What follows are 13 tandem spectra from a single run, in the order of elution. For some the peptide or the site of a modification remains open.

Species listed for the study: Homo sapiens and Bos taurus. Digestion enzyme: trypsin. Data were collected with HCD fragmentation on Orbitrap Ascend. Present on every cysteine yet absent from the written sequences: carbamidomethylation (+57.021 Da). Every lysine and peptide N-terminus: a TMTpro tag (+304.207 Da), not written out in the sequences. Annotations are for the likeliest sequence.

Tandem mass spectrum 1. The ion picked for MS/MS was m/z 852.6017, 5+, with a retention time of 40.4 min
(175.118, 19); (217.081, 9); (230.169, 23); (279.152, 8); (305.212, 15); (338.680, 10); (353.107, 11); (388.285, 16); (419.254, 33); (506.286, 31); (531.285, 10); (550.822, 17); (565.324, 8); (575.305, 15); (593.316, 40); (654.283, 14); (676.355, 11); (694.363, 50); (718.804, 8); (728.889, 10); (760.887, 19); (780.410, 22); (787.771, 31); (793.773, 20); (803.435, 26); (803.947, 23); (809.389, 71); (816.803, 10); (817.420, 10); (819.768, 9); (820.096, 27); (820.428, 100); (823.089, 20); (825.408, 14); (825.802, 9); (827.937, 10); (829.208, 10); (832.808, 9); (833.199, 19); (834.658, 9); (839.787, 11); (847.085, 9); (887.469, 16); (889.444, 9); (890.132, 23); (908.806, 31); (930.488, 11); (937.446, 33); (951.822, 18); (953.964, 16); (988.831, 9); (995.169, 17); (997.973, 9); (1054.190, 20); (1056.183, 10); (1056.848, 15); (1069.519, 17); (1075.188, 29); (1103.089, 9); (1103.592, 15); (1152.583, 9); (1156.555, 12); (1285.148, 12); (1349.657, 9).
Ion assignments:
175.118 y1
217.081 internal TD
305.212 whole tag
419.254 b1
506.286 b2
531.285 y4
550.822 y6++
565.324 a3
575.305 b3-H2O
593.316 b3
676.355 b4-H2O
694.363 b4
728.889 y10-CH4SO++
760.887 y10++
780.410 y14+++
809.389 b5
823.089 y15+++
825.408 y11++
832.808 p-H3PO4^5
889.444 y12++
908.806 y18+++
937.446 b6
951.822 y19+++
953.964 y13++
Candidate peptides:
1. NSSTDQGS[+79.9663]DEEGSLQKEQESAM[+15.9949]DKHNLER via the M+1 peak (0.85)
2. NSSTDQGSDEEGS[+79.9663]LQKEQESAM[+15.9949]DKHNLER via the M+1 peak (0.10)
Backbone bonds with an ion: 17 of 28 | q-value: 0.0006 | Organism: Homo sapiens

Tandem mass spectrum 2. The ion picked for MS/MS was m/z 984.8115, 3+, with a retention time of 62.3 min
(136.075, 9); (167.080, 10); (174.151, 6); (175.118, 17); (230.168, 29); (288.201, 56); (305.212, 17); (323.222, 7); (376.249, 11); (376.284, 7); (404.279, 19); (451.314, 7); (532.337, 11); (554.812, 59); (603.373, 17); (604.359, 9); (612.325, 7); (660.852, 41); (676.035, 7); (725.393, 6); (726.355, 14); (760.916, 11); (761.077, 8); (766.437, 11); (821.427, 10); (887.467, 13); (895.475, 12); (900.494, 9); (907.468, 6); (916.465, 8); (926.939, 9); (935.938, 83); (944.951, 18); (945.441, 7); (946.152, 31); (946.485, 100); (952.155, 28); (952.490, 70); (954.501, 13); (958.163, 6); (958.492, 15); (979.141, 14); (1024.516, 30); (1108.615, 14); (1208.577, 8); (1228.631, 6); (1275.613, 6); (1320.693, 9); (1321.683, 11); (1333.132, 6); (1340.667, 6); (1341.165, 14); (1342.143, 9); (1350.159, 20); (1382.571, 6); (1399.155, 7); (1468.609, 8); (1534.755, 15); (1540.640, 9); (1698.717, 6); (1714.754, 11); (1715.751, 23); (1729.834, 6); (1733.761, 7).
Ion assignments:
136.075 imm. Y
175.118 y1
288.201 y2
305.212 whole tag
376.284 a1
404.279 b1
532.337 b2
554.812 y7++
603.373 b3
612.325 y8++
660.852 y9++
766.437 b4
895.475 b5
952.155 p-H3PO4+++
952.490 p-H3PO4+++ isotope
979.141 p-NH3+++
1024.516 b6
1108.615 y7
1275.613 b18++
1320.693 y9
1340.667 b20-H3PO4++
1341.165 b20-H3PO4++ isotope
1534.755 b12-H3PO4
Candidate peptides:
1. VQAYEEPS[+79.9663]VASSPN[+0.9840]GKESDLR (0.90)
Backbone bonds with an ion: 12 of 20 | Organism: Homo sapiens

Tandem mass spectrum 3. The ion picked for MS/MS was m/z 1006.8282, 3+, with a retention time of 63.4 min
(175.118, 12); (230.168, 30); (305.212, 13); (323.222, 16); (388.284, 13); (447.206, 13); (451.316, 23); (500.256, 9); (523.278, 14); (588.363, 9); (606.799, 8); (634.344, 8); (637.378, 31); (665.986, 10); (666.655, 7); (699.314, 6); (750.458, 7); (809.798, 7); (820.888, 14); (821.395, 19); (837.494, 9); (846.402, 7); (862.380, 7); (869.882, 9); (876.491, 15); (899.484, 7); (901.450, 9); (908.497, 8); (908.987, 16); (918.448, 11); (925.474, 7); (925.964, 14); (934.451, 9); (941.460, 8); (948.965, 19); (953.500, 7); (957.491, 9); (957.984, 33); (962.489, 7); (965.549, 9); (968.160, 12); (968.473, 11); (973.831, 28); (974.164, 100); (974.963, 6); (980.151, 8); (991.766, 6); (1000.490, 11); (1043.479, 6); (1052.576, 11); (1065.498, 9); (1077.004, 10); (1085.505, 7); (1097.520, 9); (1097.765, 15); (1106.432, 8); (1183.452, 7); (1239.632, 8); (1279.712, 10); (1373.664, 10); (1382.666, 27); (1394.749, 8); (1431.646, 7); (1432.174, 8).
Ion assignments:
305.212 whole tag
451.316 y1
500.256 b7-H3PO4++
637.378 y3
750.458 y4
820.888 b13-H3PO4++
821.395 b13-H3PO4++ isotope
837.494 y5
869.882 b13++
934.451 b16-H3PO4++
965.549 y7
973.831 p-H3PO4+++
974.164 p-H3PO4+++ isotope
1000.490 p-H2O+++
1052.576 y8
1085.505 b20-H3PO4++
1279.712 y11
1394.749 y12
Candidate peptides:
1. REGPGS[+79.9663]EPDSQVDGGLSGASLGEK via the M+1 peak (0.50)
2. REGPGSEPDS[+79.9663]QVDGGLSGASLGEK via the M+1 peak (0.40)
Organism: Homo sapiens

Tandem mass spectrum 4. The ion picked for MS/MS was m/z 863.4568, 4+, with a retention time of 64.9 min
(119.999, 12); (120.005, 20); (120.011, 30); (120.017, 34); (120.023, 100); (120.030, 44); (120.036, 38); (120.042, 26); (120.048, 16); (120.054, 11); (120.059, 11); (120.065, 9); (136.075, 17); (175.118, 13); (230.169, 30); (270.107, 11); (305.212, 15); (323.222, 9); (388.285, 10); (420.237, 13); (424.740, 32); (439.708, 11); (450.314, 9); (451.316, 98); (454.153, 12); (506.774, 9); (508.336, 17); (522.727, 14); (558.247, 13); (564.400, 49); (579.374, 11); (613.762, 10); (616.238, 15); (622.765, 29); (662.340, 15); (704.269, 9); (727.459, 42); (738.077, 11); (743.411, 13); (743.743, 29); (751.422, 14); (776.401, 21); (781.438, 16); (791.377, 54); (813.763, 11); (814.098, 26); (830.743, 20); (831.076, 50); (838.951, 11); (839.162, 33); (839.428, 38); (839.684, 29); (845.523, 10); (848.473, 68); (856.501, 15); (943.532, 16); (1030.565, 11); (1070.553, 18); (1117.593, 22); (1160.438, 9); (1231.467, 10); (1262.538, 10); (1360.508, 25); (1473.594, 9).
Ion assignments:
136.075 imm. Y
270.107 internal PGD
305.212 whole tag
420.237 b1
424.740 y6++
451.316 y1
508.336 y2
579.374 y3
751.422 y5
813.763 b14+++
814.098 b14+++ isotope
848.473 y6
856.501 b8-H3PO4++
Candidate peptides:
1. DEGKKTS[+79.9663]ASDVTNIYPGDAGK via the M+1 peak (0.45)
2. DEGKKT[+79.9663]SASDVTNIYPGDAGK via the M+1 peak (0.20)
3. DEGKKTSAS[+79.9663]DVTNIYPGDAGK via the M+1 peak (0.10)
4. anything else (0.25)

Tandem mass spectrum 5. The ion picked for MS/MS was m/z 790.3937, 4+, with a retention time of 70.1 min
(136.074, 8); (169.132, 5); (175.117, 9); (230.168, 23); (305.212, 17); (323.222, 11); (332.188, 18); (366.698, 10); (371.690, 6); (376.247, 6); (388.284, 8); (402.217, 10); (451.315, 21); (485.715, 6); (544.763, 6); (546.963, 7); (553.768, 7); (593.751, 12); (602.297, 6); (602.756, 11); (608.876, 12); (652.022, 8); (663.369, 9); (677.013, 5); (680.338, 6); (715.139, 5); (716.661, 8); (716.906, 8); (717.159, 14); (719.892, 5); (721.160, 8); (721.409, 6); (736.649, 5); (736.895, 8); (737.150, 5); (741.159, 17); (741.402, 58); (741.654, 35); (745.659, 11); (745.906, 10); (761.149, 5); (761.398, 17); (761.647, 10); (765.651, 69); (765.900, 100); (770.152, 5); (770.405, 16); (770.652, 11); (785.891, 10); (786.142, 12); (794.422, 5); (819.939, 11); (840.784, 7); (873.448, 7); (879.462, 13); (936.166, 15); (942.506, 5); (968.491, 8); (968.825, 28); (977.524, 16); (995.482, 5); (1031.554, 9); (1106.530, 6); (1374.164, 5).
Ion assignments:
136.074 imm. Y
305.212 whole tag
332.188 b3++
366.698 b4-H3PO4++
402.217 b5-H3PO4++
451.315 y1
485.715 b6-H2O++
553.768 b8-H3PO4++
593.751 b8-H2O++
602.297 b9-H3PO4++
602.756 b8++
608.876 y5++
652.022 y11+++
663.369 b3
680.338 b11-H3PO4++
765.651 p-H3PO4++++
765.900 p-H3PO4++++ isotope
785.891 p-NH3++++
786.142 p-NH3++++ isotope
794.422 y7++
879.462 y9++
977.524 y11++
1106.530 b8-H3PO4
Candidate peptides:
1. RSDS[+79.9663]ASSEPVGIY[+79.9663]QGFEKK via the M+1 peak (0.95)
Backbone bonds with an ion: 6 of 18 | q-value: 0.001 | Organism: Homo sapiens

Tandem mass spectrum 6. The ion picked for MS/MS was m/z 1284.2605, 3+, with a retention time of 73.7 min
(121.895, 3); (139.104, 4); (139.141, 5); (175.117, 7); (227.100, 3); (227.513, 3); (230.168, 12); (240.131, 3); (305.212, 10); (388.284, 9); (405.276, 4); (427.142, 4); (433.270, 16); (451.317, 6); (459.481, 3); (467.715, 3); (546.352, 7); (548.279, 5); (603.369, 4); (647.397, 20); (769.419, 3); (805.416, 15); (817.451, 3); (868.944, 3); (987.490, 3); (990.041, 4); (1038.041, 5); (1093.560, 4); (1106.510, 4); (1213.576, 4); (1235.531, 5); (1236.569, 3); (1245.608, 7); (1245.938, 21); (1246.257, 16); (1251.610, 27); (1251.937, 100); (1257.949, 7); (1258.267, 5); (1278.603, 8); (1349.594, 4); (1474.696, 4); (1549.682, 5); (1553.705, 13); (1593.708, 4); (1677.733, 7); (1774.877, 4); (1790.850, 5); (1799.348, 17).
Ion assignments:
175.117 y1
305.212 whole tag
405.276 a1
433.270 b1
546.352 b2
548.279 y4
647.397 b3
805.416 y7
1038.041 b14-H3PO4++
1106.510 y10
1235.531 y11
1349.594 y12
1549.682 y14
1593.708 b24-NH3++
1677.733 y15
Candidate peptides:
1. QLTPPEGSSKS[+79.9663]EQDQAENEGEDSAVLMER via the M+1 peak (0.30)
2. QLTPPEGS[+79.9663]SKSEQDQAENEGEDSAVLMER via the M+1 peak (0.30)
3. QLTPPEGSS[+79.9663]KSEQDQAENEGEDSAVLMER via the M+1 peak (0.30)

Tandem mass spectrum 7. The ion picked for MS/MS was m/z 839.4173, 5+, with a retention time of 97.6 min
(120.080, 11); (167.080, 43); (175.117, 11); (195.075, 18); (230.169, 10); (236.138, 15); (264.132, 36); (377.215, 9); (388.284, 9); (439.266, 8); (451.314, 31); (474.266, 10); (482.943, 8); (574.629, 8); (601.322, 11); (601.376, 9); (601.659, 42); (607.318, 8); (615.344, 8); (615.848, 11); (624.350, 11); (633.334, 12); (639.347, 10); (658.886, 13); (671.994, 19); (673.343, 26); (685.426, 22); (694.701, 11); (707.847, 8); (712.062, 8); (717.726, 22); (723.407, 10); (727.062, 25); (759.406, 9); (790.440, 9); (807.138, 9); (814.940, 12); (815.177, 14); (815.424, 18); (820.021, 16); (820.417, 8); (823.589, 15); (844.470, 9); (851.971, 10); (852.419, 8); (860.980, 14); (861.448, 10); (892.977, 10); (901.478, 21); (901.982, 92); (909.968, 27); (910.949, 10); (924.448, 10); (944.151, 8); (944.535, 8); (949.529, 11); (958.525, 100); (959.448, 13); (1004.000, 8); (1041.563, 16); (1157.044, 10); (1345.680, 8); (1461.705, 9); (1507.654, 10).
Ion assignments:
451.314 y1
601.376 b5++
601.659 b10+++
624.350 y9-H3PO4++
639.347 b11+++
658.886 b6++
671.994 y15+++
673.343 y9++
685.426 y3
707.847 y10-H3PO4++
723.407 b7++
844.470 b9++
852.419 y4
861.448 y13-H3PO4++
892.977 b10-H2O++
901.982 b10++
909.968 y14-H3PO4++
949.529 b11-H2O++
958.525 b11++
1041.563 b13-H3PO4++
1345.680 y9
Candidate peptides:
1. VKEVHDELEDLPS[+79.9663]PPPPLS[+79.9663]PPPTTS[+79.9663]PHK (0.95)
Backbone bonds with an ion: 11 of 27

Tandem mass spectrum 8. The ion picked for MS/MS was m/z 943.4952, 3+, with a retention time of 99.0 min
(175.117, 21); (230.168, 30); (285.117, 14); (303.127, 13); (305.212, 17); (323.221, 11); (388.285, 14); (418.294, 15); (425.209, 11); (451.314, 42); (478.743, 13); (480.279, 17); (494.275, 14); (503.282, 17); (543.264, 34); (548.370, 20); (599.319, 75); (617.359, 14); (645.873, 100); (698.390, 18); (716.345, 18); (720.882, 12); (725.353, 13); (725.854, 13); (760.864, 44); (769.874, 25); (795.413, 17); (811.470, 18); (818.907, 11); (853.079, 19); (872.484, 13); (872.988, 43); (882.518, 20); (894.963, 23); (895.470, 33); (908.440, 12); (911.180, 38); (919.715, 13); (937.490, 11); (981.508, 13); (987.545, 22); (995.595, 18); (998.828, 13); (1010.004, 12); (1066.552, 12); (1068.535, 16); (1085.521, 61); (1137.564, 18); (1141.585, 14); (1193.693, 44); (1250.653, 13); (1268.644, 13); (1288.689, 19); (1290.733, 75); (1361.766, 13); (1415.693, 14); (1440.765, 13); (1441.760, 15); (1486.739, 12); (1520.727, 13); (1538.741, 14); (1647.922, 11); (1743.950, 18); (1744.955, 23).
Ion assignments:
175.117 y1
305.212 whole tag
425.209 internal PGGAAA
478.743 b6++
480.279 internal PPTLA
494.275 b7-H3PO4++
543.264 b7++
599.319 y7
617.359 b3-H3PO4
645.873 y14++
698.390 y8
720.882 b12-H3PO4++
725.353 b11-H2O++
725.854 b11-H2O++ isotope
760.864 b12-H2O++
769.874 b12++
811.470 y9
872.484 y19++
882.518 y10
908.440 b15-H2O++
937.490 p-H2O+++
987.545 b7-H3PO4
995.595 y11
1085.521 b7
1193.693 y13
1290.733 y14
1361.766 y15
1440.765 b12-H3PO4
1441.760 b12-H3PO4 isotope
1520.727 b12-H2O
1538.741 b12
1743.950 y19
1744.955 y19 isotope
Candidate peptides:
1. SRS[+79.9663]GALEPPTSAPPTLALVPGGAAAR (0.70)
2. S[+79.9663]RSGALEPPTSAPPTLALVPGGAAAR (0.15)
Organism: Homo sapiens

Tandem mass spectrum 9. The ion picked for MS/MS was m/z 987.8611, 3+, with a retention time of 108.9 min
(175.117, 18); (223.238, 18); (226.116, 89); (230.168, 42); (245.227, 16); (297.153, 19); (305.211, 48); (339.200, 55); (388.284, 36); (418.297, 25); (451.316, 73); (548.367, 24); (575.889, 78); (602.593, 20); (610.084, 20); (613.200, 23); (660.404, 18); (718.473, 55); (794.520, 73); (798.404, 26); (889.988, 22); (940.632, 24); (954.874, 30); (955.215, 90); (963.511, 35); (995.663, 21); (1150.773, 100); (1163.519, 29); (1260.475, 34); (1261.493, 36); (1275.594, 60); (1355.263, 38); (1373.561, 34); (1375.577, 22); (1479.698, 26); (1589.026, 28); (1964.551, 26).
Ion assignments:
305.211 whole tag
339.200 internal IPQ
451.316 y1
575.889 y5++
794.520 y9++
940.632 y3
954.874 p-H3PO4+++
955.215 p-H3PO4+++ isotope
1150.773 y5
1260.475 b8
1275.594 b9-H3PO4
1373.561 b9
Candidate peptides:
1. ATNES[+79.9663]EDEIPQLVPIGKK via the M+1 peak (0.55)
2. AT[+79.9663]NESEDEIPQLVPIGKK via the M+1 peak (0.20)
3. anything else (0.25)

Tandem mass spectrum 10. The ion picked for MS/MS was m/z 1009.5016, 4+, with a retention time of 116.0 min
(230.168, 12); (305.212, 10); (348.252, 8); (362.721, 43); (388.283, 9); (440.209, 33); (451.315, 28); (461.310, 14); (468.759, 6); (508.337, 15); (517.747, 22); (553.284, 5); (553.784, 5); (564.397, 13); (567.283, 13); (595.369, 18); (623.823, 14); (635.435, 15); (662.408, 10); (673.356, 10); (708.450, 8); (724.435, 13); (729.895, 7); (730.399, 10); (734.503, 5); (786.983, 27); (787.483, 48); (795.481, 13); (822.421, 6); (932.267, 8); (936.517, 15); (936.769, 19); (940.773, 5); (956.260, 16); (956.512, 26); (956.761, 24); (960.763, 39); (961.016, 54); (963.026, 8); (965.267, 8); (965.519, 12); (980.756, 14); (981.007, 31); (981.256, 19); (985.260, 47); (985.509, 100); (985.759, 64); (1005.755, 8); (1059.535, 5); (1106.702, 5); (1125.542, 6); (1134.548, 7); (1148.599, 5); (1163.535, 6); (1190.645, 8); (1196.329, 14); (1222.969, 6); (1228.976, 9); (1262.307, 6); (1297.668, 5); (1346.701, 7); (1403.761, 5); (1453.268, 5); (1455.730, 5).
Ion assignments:
305.212 whole tag
362.721 b4-H3PO4++
451.315 y1
461.310 b1
468.759 b6-H3PO4++
517.747 b6++
564.397 y2
567.283 b7++
623.823 b8++
635.435 y3
673.356 b9++
724.435 b4-H3PO4
729.895 b10++
730.399 b10++ isotope
734.503 y4
786.983 y12++
787.483 y12++ isotope
936.517 b6-H3PO4
1106.702 y8
Candidate peptides:
1. RPPS[+79.9663]PDVIVLS[+79.9663]DNEQPSS[+79.9663]PRVNGLTTVALK (0.50)
2. RPPS[+79.9663]PDVIVLSDNEQPS[+79.9663]S[+79.9663]PRVNGLTTVALK (0.35)
3. anything else (0.15)
Organism: Homo sapiens

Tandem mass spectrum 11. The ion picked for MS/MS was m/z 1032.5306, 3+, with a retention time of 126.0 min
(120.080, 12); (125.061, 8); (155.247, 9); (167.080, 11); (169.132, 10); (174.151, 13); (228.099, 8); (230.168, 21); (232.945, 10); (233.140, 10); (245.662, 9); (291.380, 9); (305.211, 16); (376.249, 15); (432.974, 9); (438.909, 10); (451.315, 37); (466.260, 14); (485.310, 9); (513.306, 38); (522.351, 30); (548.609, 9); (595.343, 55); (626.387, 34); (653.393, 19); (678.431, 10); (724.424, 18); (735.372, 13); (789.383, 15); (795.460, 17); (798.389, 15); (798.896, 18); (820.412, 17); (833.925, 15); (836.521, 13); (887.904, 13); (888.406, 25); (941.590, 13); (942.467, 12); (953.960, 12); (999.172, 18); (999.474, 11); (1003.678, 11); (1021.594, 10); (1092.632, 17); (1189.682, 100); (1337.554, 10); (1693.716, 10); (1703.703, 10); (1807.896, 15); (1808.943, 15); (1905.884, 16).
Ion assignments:
305.211 whole tag
376.249 b1
451.315 y1
466.260 internal PPSLA
485.310 a2
513.306 b2
522.351 y2
595.343 y9++
626.387 b3
653.393 y3
724.424 y4
735.372 b11++
795.460 y5
798.389 b13-H3PO4++
798.896 b13-H3PO4++ isotope
836.521 b5
887.904 b14-H2O++
888.406 b14-NH3++
1021.594 b7
1092.632 y8
1189.682 y9
1807.896 b15-H3PO4
1905.884 b15
Candidate peptides:
1. AHLPLGQSNSCGS[+79.9663]VLPPSLAAMAK via the M+1 peak (0.75)
2. AHLPLGQS[+79.9663]NSCGSVLPPSLAAMAK via the M+1 peak (0.15)
3. AHLPLGQSNS[+79.9663]CGSVLPPSLAAMAK via the M+1 peak (0.10)
Organism: Homo sapiens

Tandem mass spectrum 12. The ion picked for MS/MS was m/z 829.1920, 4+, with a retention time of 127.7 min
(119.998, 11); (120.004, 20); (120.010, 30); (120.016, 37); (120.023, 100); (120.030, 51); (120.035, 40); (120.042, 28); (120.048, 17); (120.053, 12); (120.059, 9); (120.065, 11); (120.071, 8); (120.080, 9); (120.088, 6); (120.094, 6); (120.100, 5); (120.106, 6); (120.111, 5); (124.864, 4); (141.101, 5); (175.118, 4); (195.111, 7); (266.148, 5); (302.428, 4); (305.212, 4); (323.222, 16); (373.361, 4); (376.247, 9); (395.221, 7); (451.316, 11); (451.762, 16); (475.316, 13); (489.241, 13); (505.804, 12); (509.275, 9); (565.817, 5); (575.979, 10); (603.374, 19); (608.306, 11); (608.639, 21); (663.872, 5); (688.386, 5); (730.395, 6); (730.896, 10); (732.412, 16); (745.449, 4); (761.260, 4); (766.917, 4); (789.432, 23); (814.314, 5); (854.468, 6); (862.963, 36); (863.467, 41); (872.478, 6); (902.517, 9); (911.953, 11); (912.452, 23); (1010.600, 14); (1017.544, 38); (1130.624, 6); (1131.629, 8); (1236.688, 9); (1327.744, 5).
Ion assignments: none made
Candidate peptides: unknown

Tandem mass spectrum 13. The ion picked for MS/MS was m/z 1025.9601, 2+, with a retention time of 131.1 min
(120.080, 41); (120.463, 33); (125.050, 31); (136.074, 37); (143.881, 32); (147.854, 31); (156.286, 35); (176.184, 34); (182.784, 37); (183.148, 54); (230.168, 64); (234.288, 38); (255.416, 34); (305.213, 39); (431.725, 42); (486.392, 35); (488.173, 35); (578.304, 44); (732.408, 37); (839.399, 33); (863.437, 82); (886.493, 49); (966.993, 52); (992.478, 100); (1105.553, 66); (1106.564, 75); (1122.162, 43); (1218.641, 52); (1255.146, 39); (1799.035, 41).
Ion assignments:
136.074 imm. Y
305.213 whole tag
863.437 b4
992.478 b5
Candidate peptides:
1. WEDQENEIVQY[+79.9663]GR via the M+1 peak (0.45)
2. anything else (0.55)